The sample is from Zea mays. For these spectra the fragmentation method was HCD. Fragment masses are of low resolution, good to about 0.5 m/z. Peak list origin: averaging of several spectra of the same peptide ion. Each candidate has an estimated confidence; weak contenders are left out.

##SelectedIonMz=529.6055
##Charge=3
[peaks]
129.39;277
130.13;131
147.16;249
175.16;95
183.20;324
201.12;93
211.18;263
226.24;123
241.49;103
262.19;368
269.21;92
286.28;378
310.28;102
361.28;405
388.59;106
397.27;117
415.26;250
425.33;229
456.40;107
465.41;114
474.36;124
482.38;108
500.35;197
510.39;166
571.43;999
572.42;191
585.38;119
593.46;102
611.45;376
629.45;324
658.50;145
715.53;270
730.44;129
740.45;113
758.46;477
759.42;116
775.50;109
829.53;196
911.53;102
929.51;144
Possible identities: {"EREITENGSPIVDK": "firm"}
Modified residues: none; Formula: C66H111N19O26; Theoretical neutral mass: 1585.7948 Da; Matched intensity: 72%; Bond coverage: 9 of 13; Stretches of unproven order: E1-T5
Fragment ions: 147.16: y1, 262.19: y2, 361.28: y3, 474.36: y4, 571.43: y5, 658.50: y6, 715.53: y7, 829.53: y8, 629.45: b5, 758.46: b6, 929.51: b8, 465.41: b8 2+, 130.13: y1-NH3, 269.21: b2-NH3, 397.27: b3-H2O, 510.39: b4-H2O, 611.45: b5-H2O, 740.45: b6-H2O, 911.53: b8-H2O, 730.44: a6, 286.28: b2 or y5 2+, 415.26: b3 or y8 2+, 456.40: y4-H2O or b8-H2O 2+, 572.42: y5 isotope, 759.42: b6 isotope